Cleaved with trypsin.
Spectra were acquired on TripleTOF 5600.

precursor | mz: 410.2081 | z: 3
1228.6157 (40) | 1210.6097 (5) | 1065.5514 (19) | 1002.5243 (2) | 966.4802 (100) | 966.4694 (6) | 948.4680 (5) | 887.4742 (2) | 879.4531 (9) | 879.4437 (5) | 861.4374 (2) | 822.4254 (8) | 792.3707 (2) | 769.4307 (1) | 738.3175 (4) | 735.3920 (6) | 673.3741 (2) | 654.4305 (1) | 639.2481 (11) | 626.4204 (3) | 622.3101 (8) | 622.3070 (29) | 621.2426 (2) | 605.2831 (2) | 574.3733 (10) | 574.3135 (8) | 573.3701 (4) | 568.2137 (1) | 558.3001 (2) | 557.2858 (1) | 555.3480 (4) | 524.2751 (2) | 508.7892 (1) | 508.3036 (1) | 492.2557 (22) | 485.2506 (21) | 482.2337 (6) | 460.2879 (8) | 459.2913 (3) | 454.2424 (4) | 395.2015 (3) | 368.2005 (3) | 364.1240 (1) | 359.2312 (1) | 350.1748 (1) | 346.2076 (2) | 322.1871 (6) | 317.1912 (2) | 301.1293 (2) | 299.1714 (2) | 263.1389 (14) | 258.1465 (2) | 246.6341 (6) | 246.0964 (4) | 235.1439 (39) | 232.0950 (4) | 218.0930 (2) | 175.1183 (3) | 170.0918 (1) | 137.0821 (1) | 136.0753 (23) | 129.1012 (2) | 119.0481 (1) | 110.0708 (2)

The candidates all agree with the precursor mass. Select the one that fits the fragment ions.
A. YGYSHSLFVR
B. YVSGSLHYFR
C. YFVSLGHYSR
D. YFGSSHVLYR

Answer: B, YVSGSLHYFR. The counts of b and y ions that match are 2 for A, 12 for B, 2 for C and 2 for D.

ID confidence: confident, 99%
Matched peaks: {"imm(H)": 110.0708, "imm(Y)": 136.0753, "y1": 175.1183, "int SGS": 232.0950, "a2": 235.1439, "int GSL": 258.1465, "b2": 263.1389, "int HY": 301.1293, "y2": 322.1871, "b3": 350.1748, "y5++": 368.2005, "int GSLH": 395.2015, "y3": 485.2506, "y9-H2O++": 524.2751, "y4-NH3": 605.2831, "y4": 622.3101, "y5": 735.3920, "y6": 822.4254, "y7-H2O": 861.4374, "y7": 879.4437, "y8-H2O": 948.4680, "y8": 966.4802, "y9": 1065.5514, "precursor": 1228.6157}